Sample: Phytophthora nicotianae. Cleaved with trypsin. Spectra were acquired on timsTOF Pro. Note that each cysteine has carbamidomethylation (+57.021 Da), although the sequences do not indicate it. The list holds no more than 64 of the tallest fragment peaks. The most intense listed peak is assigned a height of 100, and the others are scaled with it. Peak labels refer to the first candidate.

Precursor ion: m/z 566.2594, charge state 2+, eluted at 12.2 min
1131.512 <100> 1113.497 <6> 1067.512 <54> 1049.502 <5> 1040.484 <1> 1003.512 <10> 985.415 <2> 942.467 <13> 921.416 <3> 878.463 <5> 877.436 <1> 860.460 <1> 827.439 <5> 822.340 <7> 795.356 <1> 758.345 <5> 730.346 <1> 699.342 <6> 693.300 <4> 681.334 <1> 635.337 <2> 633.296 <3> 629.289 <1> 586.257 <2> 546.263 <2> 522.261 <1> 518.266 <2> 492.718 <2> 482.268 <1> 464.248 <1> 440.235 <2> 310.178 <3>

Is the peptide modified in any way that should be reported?
Yep: acetylation on the N-terminus, oxidation on M1 and oxidation on M5.

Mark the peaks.
y2 = 310.178 | y4 = 586.257 | y5 = 699.342 | y6 = 827.439 | y7 = 942.467 | b4 = 546.263 | b5 = 693.300 | b6 = 822.340 | b7 = 985.415 | y4-CH4SO = 522.261 | y5-H2O = 681.334 | y7-CH4SO = 878.463 | b4-CH4SO = 482.268 | b6-CH4SO = 758.345 | a4 = 518.266 | precursor = 1131.512

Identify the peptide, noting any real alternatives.
[Acetyl]-M[Oxidation]DKLM[Oxidation]EYK, probability 0.99

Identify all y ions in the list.
y2, y4, y5, y6 and y7.

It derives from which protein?
Receptor expression-enhancing protein 5 (AM587_10016538, W2M6A0), residues 1 to 8; the same sequence is also encoded elsewhere (other genes: 1).

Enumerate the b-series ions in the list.
b4, b5, b6 and b7.

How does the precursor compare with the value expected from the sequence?
The error is +4.8 ppm relative to the theoretical m/z of 566.2567.